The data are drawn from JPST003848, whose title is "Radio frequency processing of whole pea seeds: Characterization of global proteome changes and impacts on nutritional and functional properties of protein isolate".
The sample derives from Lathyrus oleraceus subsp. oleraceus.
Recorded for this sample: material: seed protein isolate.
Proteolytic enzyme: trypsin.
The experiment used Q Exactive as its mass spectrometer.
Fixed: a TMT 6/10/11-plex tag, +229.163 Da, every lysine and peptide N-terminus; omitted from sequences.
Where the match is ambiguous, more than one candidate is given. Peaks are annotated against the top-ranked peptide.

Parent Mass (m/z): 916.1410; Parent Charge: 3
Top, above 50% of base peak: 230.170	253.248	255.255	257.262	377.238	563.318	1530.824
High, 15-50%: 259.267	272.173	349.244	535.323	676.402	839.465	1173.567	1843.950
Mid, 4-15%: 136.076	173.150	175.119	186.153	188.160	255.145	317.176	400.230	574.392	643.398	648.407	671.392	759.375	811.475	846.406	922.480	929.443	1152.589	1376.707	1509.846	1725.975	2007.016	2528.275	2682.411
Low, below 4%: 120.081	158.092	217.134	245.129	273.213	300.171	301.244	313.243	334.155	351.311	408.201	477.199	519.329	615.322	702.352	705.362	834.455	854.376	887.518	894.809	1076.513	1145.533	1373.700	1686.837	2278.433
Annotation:
immonium F: 120.081
immonium Y: 136.076
y(1)-NH3+: 158.092
y(1)+: 175.119
tag ion: 230.170
y(2)-NH3+: 255.145
y(2)+: 272.173
a(1)+: 349.244
b(1)+: 377.238
y(3)+: 400.230
internal YPTD: 477.199
a(2)+: 535.323
b(2)+: 563.318
y(5)+: 615.322
a(3)+: 648.407
internal PTDK: 671.392
b(3)+: 676.402
y(6)+: 702.352
y(7)+: 759.375
a(4)+: 811.475
b(4)+: 839.465
y(8)+: 846.406
p-CH4SO+++: 894.809
y(9)-CH4SO+: 929.443
y(10)-CH4SO+: 1076.513
b(7)+: 1152.589
y(11)-CH4SO+: 1173.567
p++: 1373.700
b(8)+: 1509.846
y(12)-CH4SO+: 1530.824
y(15)-CH4SO+: 1843.950
y(16)-CH4SO+: 2007.016
Likeliest peptide: FWIYPTDKPFM(+15.99)SGSNTQPR (0.99)
Modifications: oxidation on M11
Molecular formula: C121[13C]8H190N28[15N]2O34S
Theoretical neutral mass: 2745.3991 Da
Mass error: +0.8 ppm
Intensity explained: 62%
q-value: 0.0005
Observed mass: 2745.401 Da